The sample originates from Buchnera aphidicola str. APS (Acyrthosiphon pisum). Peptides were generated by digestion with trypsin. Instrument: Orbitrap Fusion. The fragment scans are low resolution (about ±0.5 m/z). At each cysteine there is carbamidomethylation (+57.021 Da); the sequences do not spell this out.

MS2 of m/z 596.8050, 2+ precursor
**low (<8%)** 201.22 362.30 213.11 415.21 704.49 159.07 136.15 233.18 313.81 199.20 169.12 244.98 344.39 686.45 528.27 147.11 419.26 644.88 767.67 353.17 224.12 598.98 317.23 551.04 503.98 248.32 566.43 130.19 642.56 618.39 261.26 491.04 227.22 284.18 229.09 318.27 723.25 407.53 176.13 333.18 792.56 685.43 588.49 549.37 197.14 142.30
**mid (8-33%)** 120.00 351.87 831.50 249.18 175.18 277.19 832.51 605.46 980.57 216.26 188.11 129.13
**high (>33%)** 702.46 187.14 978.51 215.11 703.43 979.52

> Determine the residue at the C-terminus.
Arginine (R).

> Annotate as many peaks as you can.
y1 +R at 175.18, y3 +MI at 419.26, y5 +GE at 605.46, y6 +P at 702.46, y6^2+ at 351.87, y7 +E at 831.50, y8 +F at 978.51, b2 +TL at 215.11, b3 +F at 362.30, y6-NH3 at 685.43, b2-H2O at 197.14, b3-H2O at 344.39, a2 at 187.14, Imm-F at 120.00, y6 13C at 703.43, y7 13C at 832.51, y8 13C at 979.52

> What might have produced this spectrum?
TLFEPGEMIR
Conf.: high, 99%